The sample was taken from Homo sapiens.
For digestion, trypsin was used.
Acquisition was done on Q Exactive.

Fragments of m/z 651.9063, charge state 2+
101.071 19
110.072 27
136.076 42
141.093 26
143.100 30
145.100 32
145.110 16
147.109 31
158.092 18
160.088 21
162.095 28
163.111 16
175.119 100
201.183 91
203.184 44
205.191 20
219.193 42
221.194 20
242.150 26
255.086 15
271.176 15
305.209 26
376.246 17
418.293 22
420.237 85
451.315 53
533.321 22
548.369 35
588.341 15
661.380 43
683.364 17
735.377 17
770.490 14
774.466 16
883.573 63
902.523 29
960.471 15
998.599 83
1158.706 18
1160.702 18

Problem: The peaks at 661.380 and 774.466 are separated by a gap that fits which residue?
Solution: A difference of 113.086 is observed; it matches leucine or isoleucine (L/I), residue mass 113.084.

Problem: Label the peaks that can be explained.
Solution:
175.12 → y1 +R
770.49 → y6
883.57 → y7 +L
420.24 → b1 +[iTRAQ8plex]-D
533.32 → b2 +L
661.38 → b3 +Q
774.47 → b4 +L
902.52 → b5 +Q
158.09 → y1-NH3
271.18 → y2-NH3
101.07 → immonium Q

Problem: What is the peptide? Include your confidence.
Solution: [iTRAQ8plex]-DLQLQILR, almost certain

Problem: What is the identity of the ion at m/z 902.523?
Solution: The identity of the m/z 902.523 peak is b5: the first 5 residues (DLQLQ), charge 1+.